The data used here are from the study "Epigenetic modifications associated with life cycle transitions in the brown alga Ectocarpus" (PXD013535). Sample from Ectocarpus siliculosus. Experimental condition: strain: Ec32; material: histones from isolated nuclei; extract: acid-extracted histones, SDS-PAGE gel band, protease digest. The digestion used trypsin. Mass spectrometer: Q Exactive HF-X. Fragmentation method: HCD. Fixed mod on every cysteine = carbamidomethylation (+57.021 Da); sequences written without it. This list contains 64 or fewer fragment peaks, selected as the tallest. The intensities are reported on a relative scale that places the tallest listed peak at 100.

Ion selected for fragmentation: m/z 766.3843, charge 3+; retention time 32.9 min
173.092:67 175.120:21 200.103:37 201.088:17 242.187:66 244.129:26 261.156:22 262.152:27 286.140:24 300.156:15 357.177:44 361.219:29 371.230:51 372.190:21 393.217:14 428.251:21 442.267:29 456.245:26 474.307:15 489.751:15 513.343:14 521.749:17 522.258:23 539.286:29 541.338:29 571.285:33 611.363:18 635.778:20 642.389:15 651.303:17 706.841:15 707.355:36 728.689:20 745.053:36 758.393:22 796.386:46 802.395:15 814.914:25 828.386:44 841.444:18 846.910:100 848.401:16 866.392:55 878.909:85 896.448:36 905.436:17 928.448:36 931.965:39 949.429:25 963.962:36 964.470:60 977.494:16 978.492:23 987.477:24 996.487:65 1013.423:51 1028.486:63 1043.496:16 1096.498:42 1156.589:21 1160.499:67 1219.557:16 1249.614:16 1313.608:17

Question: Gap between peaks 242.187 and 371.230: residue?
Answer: Gap of 129.043 observed, consistent with residue mass 129.043 for glutamate (E).

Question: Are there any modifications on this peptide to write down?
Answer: Yes. To report: oxidation on M15 and oxidation on M16.

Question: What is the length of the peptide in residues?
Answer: 21 residues.

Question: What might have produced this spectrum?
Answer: LKEAVTGGEVGDVHM[Oxidation]M[Oxidation]HIVSR - 99%

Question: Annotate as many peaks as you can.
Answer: 846.910 = y16-CH4SO^2, 878.909 = y16^2, 242.187 = b2, 996.487 = y19-CH4SO^2, 1028.486 = y19^2, 964.470 = y18^2 M+1, 371.230 = b3, 796.386 = y15-CH4SO^2, 828.386 = y15^2, 931.965 = y18-CH4SO^2, 896.448 = y17-CH4SO^2, 928.448 = y17^2, 963.962 = y18^2, 745.053 = precursor-CH4SO^3, 571.285 = y9^2, 539.286 = y9-CH4SO^2, 361.219 = y3, 442.267 = b4, 541.338 = b5, 262.152 = y2, 286.140 = internal-GEV, 978.492 = y8-CH4SO, 758.393 = y6, 428.251 = internal-KEAV, 175.120 = y1, 1156.589 = b12, 728.689 = y20^3, 611.363 = y5, 905.436 = y7, 521.749 = y8^2, 1313.608 = y11, 1249.614 = y11-CH4SO, 474.307 = y4, 706.841 = y12^2, 300.156 = internal-EAV, 642.389 = b6, 489.751 = y8-CH4SO^2, 513.343 = a5
Likely interfering peptide: TAAQFM[Oxidation]SQEEM[Oxidation]VK, 2+, precursor 766.34. Ions: 173.092 = b2, 244.129 = b3, 372.190 = b4, 393.217 = y3, 522.258 = y4, 651.303 = y5, 866.392 = y7, 1013.423 = y8, 1160.499 = y9